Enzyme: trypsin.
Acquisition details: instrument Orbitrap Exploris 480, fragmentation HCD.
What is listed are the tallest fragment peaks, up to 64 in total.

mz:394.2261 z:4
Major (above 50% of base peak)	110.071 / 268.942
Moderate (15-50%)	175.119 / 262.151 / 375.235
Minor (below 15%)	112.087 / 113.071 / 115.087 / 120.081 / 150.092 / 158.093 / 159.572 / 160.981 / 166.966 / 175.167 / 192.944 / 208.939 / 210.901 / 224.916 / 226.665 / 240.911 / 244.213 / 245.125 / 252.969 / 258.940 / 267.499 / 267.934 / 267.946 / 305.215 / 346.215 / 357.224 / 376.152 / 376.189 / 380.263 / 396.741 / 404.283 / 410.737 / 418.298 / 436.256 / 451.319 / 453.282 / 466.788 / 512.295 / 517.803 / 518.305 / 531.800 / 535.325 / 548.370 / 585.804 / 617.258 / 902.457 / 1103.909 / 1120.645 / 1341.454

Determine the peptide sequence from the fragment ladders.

Charge 4+ and m/z 394.2261 put the neutral mass of the precursor at 1572.875 Da.

Here is the y series, read from the C-terminus and starting from water plus a proton (19.018):
y1 175.119: +156.101 = R
y2 262.151: +87.032 = S
y3 375.235: +113.084 = L/I
y4 512.295: +137.060 = H
End of the y ladder to MH+: 1061.59 = a stretch that the mass alone does not identify

From the N-terminus, the b series, with one proton (1.007) as its origin:
b1 404.283: +403.276 = V with the terminal +304.21
b2 535.325: +131.042 = M

From b 535.325, y 512.295 and the neutral mass: 527.27 = a stretch that the mass alone does not identify

Putting the steps together: (+304.21)-VM<gap 527.27>HLSR. This is not a full sequence. Mass does not tell L from I, so L stands for either.

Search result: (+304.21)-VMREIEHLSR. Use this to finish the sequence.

527.27: REIE, 527.270 by calculation
Peptide mass: 1572.873 Da (calculated).

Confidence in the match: 99%
Annotation: [(110.07, "immonium H"), (112.09, "immonium R-NH3"), (158.09, "y1-NH3"), (175.12, "y1"), (245.13, "y2-NH3"), (262.15, "y2"), (305.22, "whole tag"), (346.22, "b3^2"), (357.22, "y3-H2O"), (375.24, "y3"), (404.28, "b1"), (410.74, "b4^2"), (512.30, "y4"), (531.80, "b6^2"), (535.33, "b2"), (585.80, "y9^2")]